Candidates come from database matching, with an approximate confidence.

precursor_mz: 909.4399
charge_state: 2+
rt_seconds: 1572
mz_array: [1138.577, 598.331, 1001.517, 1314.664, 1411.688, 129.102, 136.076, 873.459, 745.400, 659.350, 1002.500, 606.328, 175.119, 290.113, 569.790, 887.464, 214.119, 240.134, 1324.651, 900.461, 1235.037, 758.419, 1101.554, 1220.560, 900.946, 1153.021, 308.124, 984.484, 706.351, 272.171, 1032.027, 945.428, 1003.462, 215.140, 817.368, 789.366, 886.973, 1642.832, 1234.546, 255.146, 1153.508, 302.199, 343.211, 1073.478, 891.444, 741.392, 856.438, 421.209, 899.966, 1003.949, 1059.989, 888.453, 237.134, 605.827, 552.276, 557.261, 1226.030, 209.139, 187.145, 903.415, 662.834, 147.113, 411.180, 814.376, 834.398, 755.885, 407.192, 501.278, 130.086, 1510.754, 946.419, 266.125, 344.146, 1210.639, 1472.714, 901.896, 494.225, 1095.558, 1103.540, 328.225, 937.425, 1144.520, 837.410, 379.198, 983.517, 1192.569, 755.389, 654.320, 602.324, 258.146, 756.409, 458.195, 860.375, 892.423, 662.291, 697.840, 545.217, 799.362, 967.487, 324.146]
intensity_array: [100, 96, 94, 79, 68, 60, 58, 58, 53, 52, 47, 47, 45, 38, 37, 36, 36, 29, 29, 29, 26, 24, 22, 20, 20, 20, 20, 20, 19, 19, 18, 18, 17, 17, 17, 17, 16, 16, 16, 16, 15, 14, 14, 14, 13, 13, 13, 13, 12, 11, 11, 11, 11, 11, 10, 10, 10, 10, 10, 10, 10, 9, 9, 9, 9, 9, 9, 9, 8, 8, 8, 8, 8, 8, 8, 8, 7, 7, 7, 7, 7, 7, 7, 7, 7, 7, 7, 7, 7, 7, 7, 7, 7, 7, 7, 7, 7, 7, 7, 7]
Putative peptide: GSYVSWHQQFPGTAPR
Probability correct: 75%
Not ruled out: other (confidence 25%)
Observed mass: 1816.865 Da
Ions assigned: 136.076: immonium Y, 175.119: y1, 255.146: y2-NH3, 266.125: internal HQ, 272.171: y2, 290.113: b3-H2O, 308.124: b3, 324.146: internal WH, 343.211: y3, 379.198: a4, 407.192: b4, 411.180: internal SWH, 494.225: b5, 501.278: y5, 569.790: y10++, 598.331: y6, 654.320: y11-NH3++, 662.291: b6-H2O, 662.834: y11++, 697.840: y12-NH3++, 706.351: y12++, 745.400: y7, 755.885: y13++, 789.366: a7, 799.362: b7-H2O, 817.368: b7, 837.410: y14++, 856.438: y8-NH3, 873.459: y8, 945.428: b8, 983.517: y9-H2O, 984.484: y9-NH3, 1001.517: y9, 1073.478: b9, 1138.577: y10, 1220.560: b10, 1324.651: y11, 1411.688: y12, 1510.754: y13

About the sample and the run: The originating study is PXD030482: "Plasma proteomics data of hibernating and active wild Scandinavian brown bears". Taxon: Ursus arctos arctos. Conditions of this sample: material: blood plasma (EDTA); extract: 50K MWCO filter permeate. Digestion enzyme: trypsin. Instrument = Q Exactive HF; fragmentation = HCD.